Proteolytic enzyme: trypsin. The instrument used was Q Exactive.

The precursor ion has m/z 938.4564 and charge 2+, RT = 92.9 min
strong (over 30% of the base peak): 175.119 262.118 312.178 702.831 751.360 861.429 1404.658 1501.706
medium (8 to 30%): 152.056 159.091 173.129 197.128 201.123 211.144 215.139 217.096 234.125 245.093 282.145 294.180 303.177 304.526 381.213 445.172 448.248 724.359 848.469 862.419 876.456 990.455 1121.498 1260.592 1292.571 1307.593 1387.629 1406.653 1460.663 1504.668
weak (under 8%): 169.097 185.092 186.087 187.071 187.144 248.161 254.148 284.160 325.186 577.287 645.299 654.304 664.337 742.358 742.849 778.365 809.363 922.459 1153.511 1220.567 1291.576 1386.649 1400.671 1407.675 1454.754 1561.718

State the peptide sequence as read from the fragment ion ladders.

Precursor: m/z 938.4564; charge: 2+; neutral mass: 1874.898 Da.

y ions in order from the C-terminus, measured from water plus a proton (19.018):
y1 175.119: +156.101 = R
y(n) 448.248: +273.129 = a gap that may be C(+57.02) + L/I, or S + W (this step gives no order)
y(n) 577.287: +129.039 = E
y(n) 724.359: +147.072 = F
y(n) 861.429: +137.070 = H
y(n) 990.455: +129.026 = E
y(n) 1121.498: +131.043 = M
y(n) 1220.567: +99.069 = V
y(n) 1307.593: +87.026 = S
y(n) 1404.658: +97.065 = P
y(n) 1501.706: +97.048 = P
Last y ion to whole peptide (MH+): 374.20 = a gap, not read here

These steps get as far as [374.20 Da]PPSVMEHFE[273.129 Da]R, leaving the gaps open.

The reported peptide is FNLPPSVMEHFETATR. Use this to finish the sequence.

374.20 Da is FNL, whose residues add up to 374.195.
273.129 Da is TAT, whose residues add up to 273.132.
Its calculated mass is 1874.899 Da, and the precursor gives 1874.898.

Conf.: 99%
Interpreted peaks: y1 at 175.119 | int PS at 185.092 | int LP at 211.144 | a2 at 234.125 | b2-NH3 at 245.093 | b2 at 262.118 | int PPS at 282.145 | int PSV at 284.160 | int NLP at 325.186 | int PPSV at 381.213 | y4 at 448.248 | y5 at 577.287 | y11-H2O^2+ at 645.299 | y11^2+ at 654.304 | y12^2+ at 702.831 | y6 at 724.359 | y13-H2O^2+ at 742.358 | y13-NH3^2+ at 742.849 | y13^2+ at 751.360 | y7 at 861.429 | y8 at 990.455 | y9 at 1121.498 | y10 at 1220.567 | y11 at 1307.593 | y12-H2O at 1386.649 | y12-NH3 at 1387.629 | y12 at 1404.658 | y13 at 1501.706